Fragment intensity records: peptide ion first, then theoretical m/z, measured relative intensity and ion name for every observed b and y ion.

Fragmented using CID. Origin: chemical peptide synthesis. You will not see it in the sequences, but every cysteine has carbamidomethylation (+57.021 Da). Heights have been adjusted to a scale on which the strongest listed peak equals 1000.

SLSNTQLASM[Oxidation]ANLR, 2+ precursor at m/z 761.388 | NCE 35
Mz: 288.155, int: 111, ion: b3
Mz: 288.203, int: 111, ion: y2
Mz: 389.697, int: 1, ion: y7^2
Mz: 402.198, int: 194, ion: b4
Mz: 402.246, int: 194, ion: y3
Mz: 446.239, int: 10, ion: y8^2
Mz: 473.283, int: 299, ion: y4
Mz: 503.246, int: 71, ion: b5
Mz: 510.269, int: 12, ion: y9^2
Mz: 560.793, int: 31, ion: y10^2
Mz: 617.814, int: 76, ion: y11^2
Mz: 620.318, int: 190, ion: y5
Mz: 631.305, int: 81, ion: b6
Mz: 661.330, int: 250, ion: y12^2
Mz: 707.350, int: 1000, ion: y6
Mz: 717.872, int: 25, ion: y13^2
Mz: 744.389, int: 405, ion: b7
Mz: 778.388, int: 896, ion: y7
Mz: 815.426, int: 151, ion: b8
Mz: 891.472, int: 614, ion: y8
Mz: 902.458, int: 85, ion: b9
Mz: 1019.530, int: 289, ion: y9
Mz: 1049.493, int: 90, ion: b10
Mz: 1120.530, int: 214, ion: b11
Mz: 1120.578, int: 214, ion: y10
Mz: 1234.573, int: 126, ion: b12
Mz: 1234.621, int: 126, ion: y11
Mz: 1321.653, int: 40, ion: y12
Mz: 1347.657, int: 145, ion: b13

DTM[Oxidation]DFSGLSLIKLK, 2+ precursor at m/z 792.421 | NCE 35
Mz: 260.197, int: 114, ion: y2
Mz: 364.117, int: 70, ion: b3
Mz: 388.292, int: 276, ion: y3
Mz: 436.302, int: 8, ion: y8^2
Mz: 479.144, int: 253, ion: b4
Mz: 501.376, int: 221, ion: y4
Mz: 553.353, int: 134, ion: y10^2
Mz: 610.866, int: 47, ion: y11^2
Mz: 614.460, int: 175, ion: y5
Mz: 626.213, int: 204, ion: b5
Mz: 662.826, int: 62, ion: b12^2
Mz: 684.384, int: 526, ion: y12^2
Mz: 701.492, int: 486, ion: y6
Mz: 713.245, int: 126, ion: b6
Mz: 719.368, int: 88, ion: b13^2
Mz: 734.908, int: 808, ion: y13^2
Mz: 770.266, int: 606, ion: b7
Mz: 814.576, int: 133, ion: y7
Mz: 871.598, int: 594, ion: y8
Mz: 883.350, int: 132, ion: b8
Mz: 958.630, int: 1000, ion: y9
Mz: 970.382, int: 73, ion: b9
Mz: 1083.466, int: 86, ion: b10
Mz: 1105.698, int: 641, ion: y10
Mz: 1196.550, int: 172, ion: b11
Mz: 1220.725, int: 367, ion: y11
Mz: 1324.645, int: 32, ion: b12
Mz: 1367.760, int: 31, ion: y12
Mz: 1437.729, int: 254, ion: b13
Mz: 1468.808, int: 1, ion: y13

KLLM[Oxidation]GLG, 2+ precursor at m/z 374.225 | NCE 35
Mz: 189.123, int: 12, ion: y2
Mz: 242.186, int: 27, ion: b2
Mz: 246.145, int: 50, ion: y3
Mz: 251.657, int: 1, ion: b4^2
Mz: 280.167, int: 3, ion: b5^2
Mz: 336.709, int: 1000, ion: b6^2
Mz: 355.270, int: 91, ion: b3
Mz: 393.180, int: 94, ion: y4
Mz: 502.306, int: 86, ion: b4
Mz: 506.264, int: 44, ion: y5
Mz: 559.327, int: 73, ion: b5
Mz: 619.348, int: 2, ion: y6
Mz: 672.411, int: 198, ion: b6

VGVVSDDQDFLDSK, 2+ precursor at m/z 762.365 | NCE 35
Mz: 234.145, int: 64, ion: y2
Mz: 256.166, int: 118, ion: b3
Mz: 349.172, int: 105, ion: y3
Mz: 355.234, int: 117, ion: b4
Mz: 426.709, int: 1, ion: y7^2
Mz: 442.266, int: 34, ion: b5
Mz: 462.256, int: 102, ion: y4
Mz: 484.222, int: 3, ion: y8^2
Mz: 557.293, int: 59, ion: b6
Mz: 585.251, int: 13, ion: y10^2
Mz: 609.324, int: 127, ion: y5
Mz: 634.786, int: 173, ion: y11^2
Mz: 672.320, int: 71, ion: b7
Mz: 684.320, int: 94, ion: y12^2
Mz: 712.831, int: 47, ion: y13^2
Mz: 724.351, int: 100, ion: y6
Mz: 800.378, int: 29, ion: b8
Mz: 852.410, int: 122, ion: y7
Mz: 915.405, int: 91, ion: b9
Mz: 967.437, int: 181, ion: y8
Mz: 1062.474, int: 57, ion: b10
Mz: 1082.464, int: 435, ion: y9
Mz: 1169.496, int: 1000, ion: y10
Mz: 1175.558, int: 103, ion: b11
Mz: 1268.564, int: 306, ion: y11
Mz: 1290.585, int: 175, ion: b12
Mz: 1367.633, int: 4, ion: y12
Mz: 1377.617, int: 31, ion: b13
Mz: 1424.654, int: 5, ion: y13

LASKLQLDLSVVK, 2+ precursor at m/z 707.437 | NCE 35
Mz: 246.181, int: 85, ion: y2
Mz: 272.160, int: 28, ion: b3
Mz: 321.203, int: 2, ion: b6^2
Mz: 330.700, int: 3, ion: y6^2
Mz: 345.250, int: 56, ion: y3
Mz: 387.242, int: 1, ion: y7^2
Mz: 400.255, int: 138, ion: b4
Mz: 432.282, int: 175, ion: y4
Mz: 435.258, int: 9, ion: b8^2
Mz: 451.271, int: 5, ion: y8^2
Mz: 491.800, int: 7, ion: b9^2
Mz: 513.340, int: 310, ion: b5
Mz: 535.316, int: 39, ion: b10^2
Mz: 545.366, int: 615, ion: y5
Mz: 571.861, int: 331, ion: y10^2
Mz: 584.850, int: 26, ion: b11^2
Mz: 615.377, int: 578, ion: y11^2
Mz: 634.385, int: 37, ion: b12^2
Mz: 641.398, int: 245, ion: b6
Mz: 650.895, int: 294, ion: y12^2
Mz: 660.393, int: 374, ion: y6
Mz: 754.482, int: 186, ion: b7
Mz: 773.477, int: 463, ion: y7
Mz: 869.509, int: 390, ion: b8
Mz: 901.535, int: 779, ion: y8
Mz: 982.593, int: 130, ion: b9
Mz: 1014.619, int: 1000, ion: y9
Mz: 1069.625, int: 84, ion: b10
Mz: 1142.714, int: 56, ion: y10
Mz: 1168.694, int: 157, ion: b11
Mz: 1229.746, int: 81, ion: y11
Mz: 1267.762, int: 157, ion: b12
Mz: 1300.783, int: 2, ion: y12

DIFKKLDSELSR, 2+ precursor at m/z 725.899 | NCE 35
Mz: 229.118, int: 31, ion: b2
Mz: 262.151, int: 13, ion: y2
Mz: 373.234, int: 1, ion: b6^2
Mz: 375.235, int: 77, ion: y3
Mz: 376.187, int: 57, ion: b3
Mz: 410.214, int: 1, ion: y7^2
Mz: 474.261, int: 72, ion: y8^2
Mz: 474.263, int: 72, ion: b8^2
Mz: 504.278, int: 48, ion: y4
Mz: 504.282, int: 48, ion: b4
Mz: 538.309, int: 231, ion: y9^2
Mz: 538.785, int: 231, ion: b9^2
Mz: 591.310, int: 677, ion: y5
Mz: 595.327, int: 14, ion: b10^2
Mz: 611.843, int: 441, ion: y10^2
Mz: 632.377, int: 120, ion: b5
Mz: 668.385, int: 390, ion: y11^2
Mz: 706.337, int: 372, ion: y6
Mz: 745.461, int: 103, ion: b6
Mz: 819.421, int: 886, ion: y7
Mz: 860.488, int: 329, ion: b7
Mz: 947.516, int: 1000, ion: y8
Mz: 947.520, int: 1000, ion: b8
Mz: 1075.611, int: 139, ion: y9
Mz: 1076.562, int: 88, ion: b9
Mz: 1189.646, int: 23, ion: b10
Mz: 1222.679, int: 50, ion: y10
Mz: 1276.678, int: 20, ion: b11

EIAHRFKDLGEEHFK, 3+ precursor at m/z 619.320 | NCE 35
Mz: 216.124, int: 42, ion: y3^2
Mz: 226.119, int: 31, ion: b4^2
Mz: 243.134, int: 29, ion: b2
Mz: 294.181, int: 165, ion: y2
Mz: 304.169, int: 13, ion: b5^2
Mz: 314.171, int: 11, ion: b3
Mz: 345.166, int: 8, ion: y5^2
Mz: 377.703, int: 20, ion: b6^2
Mz: 430.219, int: 112, ion: y7^2
Mz: 431.240, int: 102, ion: y3
Mz: 441.751, int: 116, ion: b7^2
Mz: 451.230, int: 33, ion: b4
Mz: 487.733, int: 61, ion: y8^2
Mz: 499.264, int: 232, ion: b8^2
Mz: 551.780, int: 69, ion: y9^2
Mz: 555.806, int: 305, ion: b9^2
Mz: 560.283, int: 141, ion: y4
Mz: 584.317, int: 105, ion: b10^2
Mz: 625.314, int: 62, ion: y10^2
Mz: 648.838, int: 62, ion: b11^2
Mz: 689.325, int: 84, ion: y5
Mz: 703.365, int: 289, ion: y11^2
Mz: 713.360, int: 155, ion: b12^2
Mz: 746.347, int: 341, ion: y6
Mz: 754.399, int: 57, ion: b6
Mz: 771.894, int: 326, ion: y12^2
Mz: 781.889, int: 412, ion: b13^2
Mz: 807.413, int: 1000, ion: y13^2
Mz: 855.423, int: 664, ion: b14^2
Mz: 859.431, int: 448, ion: y7
Mz: 882.494, int: 36, ion: b7
Mz: 974.458, int: 269, ion: y8
Mz: 997.521, int: 33, ion: b8
Mz: 1102.553, int: 15, ion: y9
Mz: 1110.605, int: 17, ion: b9
Mz: 1167.627, int: 2, ion: b10
Mz: 1249.621, int: 10, ion: y10
Mz: 1296.670, int: 2, ion: b11
Mz: 1425.712, int: 6, ion: b12

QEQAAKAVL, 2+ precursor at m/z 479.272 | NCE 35
Mz: 231.170, int: 148, ion: y2
Mz: 251.173, int: 51, ion: y5^2
Mz: 258.108, int: 133, ion: b2
Mz: 302.207, int: 105, ion: y3
Mz: 328.672, int: 47, ion: b6^2
Mz: 350.721, int: 77, ion: y7^2
Mz: 364.190, int: 351, ion: b7^2
Mz: 386.167, int: 175, ion: b3
Mz: 413.725, int: 1000, ion: b8^2
Mz: 415.243, int: 49, ion: y8^2
Mz: 430.302, int: 616, ion: y4
Mz: 457.204, int: 234, ion: b4
Mz: 501.340, int: 300, ion: y5
Mz: 528.241, int: 81, ion: b5
Mz: 572.377, int: 204, ion: y6
Mz: 656.336, int: 186, ion: b6
Mz: 700.435, int: 204, ion: y7
Mz: 727.373, int: 125, ion: b7
Mz: 826.442, int: 265, ion: b8
Mz: 829.478, int: 16, ion: y8

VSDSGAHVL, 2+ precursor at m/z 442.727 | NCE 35
Mz: 132.102, int: 12, ion: y1
Mz: 187.108, int: 373, ion: b2
Mz: 231.170, int: 27, ion: y2
Mz: 248.648, int: 1, ion: y5^2
Mz: 292.164, int: 2, ion: y6^2
Mz: 302.135, int: 99, ion: b3
Mz: 327.646, int: 15, ion: b7^2
Mz: 349.677, int: 37, ion: y7^2
Mz: 368.229, int: 202, ion: y3
Mz: 377.180, int: 284, ion: b8^2
Mz: 389.167, int: 140, ion: b4
Mz: 393.193, int: 37, ion: y8^2
Mz: 496.288, int: 226, ion: y5
Mz: 517.225, int: 40, ion: b6
Mz: 583.320, int: 259, ion: y6
Mz: 654.284, int: 54, ion: b7
Mz: 698.347, int: 1000, ion: y7
Mz: 753.353, int: 91, ion: b8
Mz: 785.379, int: 377, ion: y8

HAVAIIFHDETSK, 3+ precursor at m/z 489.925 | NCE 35
Mz: 147.113, int: 32, ion: y1
Mz: 190.108, int: 5, ion: b4^2
Mz: 209.103, int: 432, ion: b2
Mz: 234.145, int: 83, ion: y2
Mz: 290.135, int: 81, ion: y5^2
Mz: 303.192, int: 3, ion: b6^2
Mz: 308.172, int: 104, ion: b3
Mz: 335.193, int: 113, ion: y3
Mz: 358.664, int: 575, ion: y6^2
Mz: 376.726, int: 61, ion: b7^2
Mz: 379.209, int: 159, ion: b4
Mz: 432.198, int: 555, ion: y7^2
Mz: 445.256, int: 248, ion: b8^2
Mz: 464.235, int: 346, ion: y4
Mz: 492.293, int: 12, ion: b5
Mz: 502.769, int: 194, ion: b9^2
Mz: 545.282, int: 155, ion: y9^2
Mz: 567.291, int: 241, ion: b10^2
Mz: 579.262, int: 562, ion: y5
Mz: 580.801, int: 216, ion: y10^2
Mz: 605.377, int: 669, ion: b6
Mz: 617.814, int: 214, ion: b11^2
Mz: 630.335, int: 1000, ion: y11^2
Mz: 661.330, int: 167, ion: b12^2
Mz: 665.854, int: 594, ion: y12^2
Mz: 716.321, int: 671, ion: y6
Mz: 752.445, int: 441, ion: b7
Mz: 863.389, int: 427, ion: y7
Mz: 976.473, int: 102, ion: y8
Mz: 1089.557, int: 14, ion: y9
Mz: 1133.574, int: 8, ion: b10
Mz: 1160.595, int: 10, ion: y10

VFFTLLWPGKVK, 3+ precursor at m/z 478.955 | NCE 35
Mz: 147.113, int: 3, ion: y1
Mz: 216.152, int: 1, ion: y4^2
Mz: 246.181, int: 4, ion: y2
Mz: 247.144, int: 105, ion: b2
Mz: 264.679, int: 35, ion: y5^2
Mz: 357.719, int: 25, ion: y6^2
Mz: 374.276, int: 4, ion: y3
Mz: 394.213, int: 16, ion: b3
Mz: 414.261, int: 18, ion: y7^2
Mz: 431.298, int: 15, ion: y4
Mz: 470.803, int: 55, ion: y8^2
Mz: 495.260, int: 3, ion: b4
Mz: 521.326, int: 49, ion: y9^2
Mz: 528.350, int: 86, ion: y5
Mz: 594.861, int: 1000, ion: y10^2
Mz: 595.342, int: 1000, ion: b10^2
Mz: 608.344, int: 12, ion: b5
Mz: 644.876, int: 3, ion: b11^2
Mz: 668.395, int: 212, ion: y11^2
Mz: 714.430, int: 14, ion: y6
Mz: 721.428, int: 31, ion: b6
Mz: 827.514, int: 6, ion: y7
Mz: 907.508, int: 6, ion: b7
Mz: 940.598, int: 1, ion: y8
Mz: 1004.560, int: 1, ion: b8
Mz: 1189.677, int: 1, ion: b10

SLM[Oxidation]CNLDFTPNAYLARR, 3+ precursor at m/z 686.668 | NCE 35
Mz: 201.123, int: 8, ion: b2
Mz: 258.174, int: 3, ion: y4^2
Mz: 331.220, int: 4, ion: y2
Mz: 339.706, int: 15, ion: y5^2
Mz: 348.159, int: 36, ion: b3
Mz: 375.224, int: 7, ion: y6^2
Mz: 402.257, int: 4, ion: y3
Mz: 432.246, int: 3, ion: y7^2
Mz: 480.772, int: 120, ion: y8^2
Mz: 508.189, int: 26, ion: b4
Mz: 515.341, int: 14, ion: y4
Mz: 531.296, int: 98, ion: y9^2
Mz: 604.830, int: 351, ion: y10^2
Mz: 622.232, int: 46, ion: b5
Mz: 662.344, int: 508, ion: y11^2
Mz: 678.405, int: 92, ion: y5
Mz: 718.886, int: 211, ion: y12^2
Mz: 735.316, int: 60, ion: b6
Mz: 749.442, int: 12, ion: y6
Mz: 775.907, int: 338, ion: y13^2
Mz: 850.343, int: 36, ion: b7
Mz: 855.923, int: 1000, ion: y14^2
Mz: 863.485, int: 12, ion: y7
Mz: 929.440, int: 861, ion: y15^2
Mz: 942.443, int: 14, ion: b16^2
Mz: 960.537, int: 10, ion: y8
Mz: 985.982, int: 4, ion: y16^2
Mz: 997.412, int: 12, ion: b8
Mz: 1061.585, int: 1, ion: y9
Mz: 1098.459, int: 15, ion: b9
Mz: 1208.653, int: 3, ion: y10
Mz: 1309.555, int: 1, ion: b11
Mz: 1380.592, int: 1, ion: b12

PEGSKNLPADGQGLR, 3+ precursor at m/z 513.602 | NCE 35
Mz: 144.605, int: 1, ion: y2^2
Mz: 173.116, int: 7, ion: y3^2
Mz: 175.119, int: 35, ion: y1
Mz: 227.103, int: 139, ion: b2
Mz: 237.145, int: 8, ion: y4^2
Mz: 250.129, int: 2, ion: b5^2
Mz: 265.656, int: 4, ion: y5^2
Mz: 284.124, int: 54, ion: b3
Mz: 288.203, int: 10, ion: y2
Mz: 307.151, int: 17, ion: b6^2
Mz: 323.169, int: 11, ion: y6^2
Mz: 345.224, int: 94, ion: y3
Mz: 363.693, int: 106, ion: b7^2
Mz: 371.156, int: 32, ion: b4
Mz: 407.214, int: 742, ion: y8^2
Mz: 412.219, int: 69, ion: b8^2
Mz: 447.738, int: 76, ion: b9^2
Mz: 463.756, int: 46, ion: y9^2
Mz: 473.283, int: 69, ion: y4
Mz: 499.251, int: 110, ion: b5
Mz: 505.251, int: 268, ion: b10^2
Mz: 520.778, int: 1, ion: y10^2
Mz: 530.305, int: 339, ion: y5
Mz: 533.762, int: 19, ion: b11^2
Mz: 584.825, int: 38, ion: y11^2
Mz: 597.791, int: 41, ion: b12^2
Mz: 613.294, int: 46, ion: b6
Mz: 626.302, int: 33, ion: b13^2
Mz: 628.341, int: 50, ion: y12^2
Mz: 645.331, int: 342, ion: y6
Mz: 656.852, int: 1000, ion: y13^2
Mz: 682.844, int: 15, ion: b14^2
Mz: 716.369, int: 191, ion: y7
Mz: 721.373, int: 357, ion: y14^2
Mz: 726.378, int: 327, ion: b7
Mz: 813.421, int: 447, ion: y8
Mz: 823.431, int: 5, ion: b8
Mz: 894.468, int: 21, ion: b9
Mz: 926.505, int: 22, ion: y9
Mz: 1009.495, int: 6, ion: b10
Mz: 1040.548, int: 21, ion: y10
Mz: 1066.516, int: 4, ion: b11
Mz: 1255.675, int: 1, ion: y12

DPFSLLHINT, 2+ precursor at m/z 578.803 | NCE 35
Mz: 213.087, int: 44, ion: b2
Mz: 234.108, int: 69, ion: y2
Mz: 347.193, int: 45, ion: y3
Mz: 355.713, int: 1, ion: y6^2
Mz: 360.155, int: 193, ion: b3
Mz: 399.229, int: 4, ion: y7^2
Mz: 405.711, int: 13, ion: b7^2
Mz: 447.187, int: 137, ion: b4
Mz: 462.253, int: 56, ion: b8^2
Mz: 472.764, int: 212, ion: y8^2
Mz: 484.251, int: 258, ion: y4
Mz: 519.274, int: 1000, ion: b9^2
Mz: 521.290, int: 146, ion: y9^2
Mz: 560.271, int: 203, ion: b5
Mz: 597.336, int: 300, ion: y5
Mz: 673.356, int: 232, ion: b6
Mz: 710.420, int: 218, ion: y6
Mz: 797.452, int: 404, ion: y7
Mz: 810.414, int: 193, ion: b7
Mz: 923.499, int: 339, ion: b8
Mz: 944.520, int: 147, ion: y8
Mz: 1037.542, int: 167, ion: b9
Mz: 1041.573, int: 1, ion: y9